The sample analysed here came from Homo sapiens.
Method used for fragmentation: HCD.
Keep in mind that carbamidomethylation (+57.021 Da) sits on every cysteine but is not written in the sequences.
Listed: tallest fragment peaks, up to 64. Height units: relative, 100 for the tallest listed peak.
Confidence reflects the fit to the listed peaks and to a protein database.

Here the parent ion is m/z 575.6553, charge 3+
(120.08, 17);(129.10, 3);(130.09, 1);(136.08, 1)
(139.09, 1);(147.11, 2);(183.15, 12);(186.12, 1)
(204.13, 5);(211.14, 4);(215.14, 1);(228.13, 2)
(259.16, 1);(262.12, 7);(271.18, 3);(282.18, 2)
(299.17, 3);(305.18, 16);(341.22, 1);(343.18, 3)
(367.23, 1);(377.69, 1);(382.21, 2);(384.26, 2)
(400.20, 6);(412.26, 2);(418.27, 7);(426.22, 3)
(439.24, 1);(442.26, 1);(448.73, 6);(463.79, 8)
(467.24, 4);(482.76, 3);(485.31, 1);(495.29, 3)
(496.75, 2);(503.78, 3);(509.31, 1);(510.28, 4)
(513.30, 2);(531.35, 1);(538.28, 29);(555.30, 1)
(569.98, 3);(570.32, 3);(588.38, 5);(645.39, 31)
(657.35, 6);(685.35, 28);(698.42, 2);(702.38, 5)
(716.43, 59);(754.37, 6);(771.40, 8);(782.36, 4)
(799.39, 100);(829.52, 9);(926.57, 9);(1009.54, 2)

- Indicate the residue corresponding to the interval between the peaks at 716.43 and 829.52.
  For a gap of 113.09, the match is leucine or isoleucine (L/I), with residue mass 113.08.

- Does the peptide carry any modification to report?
  No, none to report.

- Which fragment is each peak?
    120.08 Imm-F
  129.10 y(1)-H2O
  130.09 y(1)-NH3
  136.08 Imm-Y
  147.11 y(1)
  183.15 int. PL-CO
  186.12 y(2)-H2O
  204.13 y(2)
  211.14 int. PL
  215.14 int. LT
  228.13 int. GGL
  262.12 int. FN
  282.18 int. PLA
  299.17 int. LAGG
  305.18 y(3)
  341.22 int. GGLL
  343.18 b(5)²⁺
  400.20 b(6)²⁺
  418.27 y(4)
  448.73 b(7)²⁺
  463.79 y(10)²⁺
  467.24 b(3)
  496.75 b(8)-NH3²⁺
  509.31 int. PLAGGL
  510.28 a(4)
  531.35 y(5)
  538.28 b(4)
  569.98 p-NH3³⁺
  570.32 p-NH3³⁺ iso1
  588.38 y(6)
  645.39 y(7)
  657.35 a(5)
  685.35 b(5)
  698.42 y(8)-H2O
  702.38 b(13)-NH3²⁺
  716.43 y(8)
  771.40 a(6)
  782.36 b(6)-NH3
  799.39 b(6)
  829.52 y(9)
  926.57 y(10)
  1009.54 b(8)

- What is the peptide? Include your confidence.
  RFYAFNPLAGGLLTGK (prob. 99%)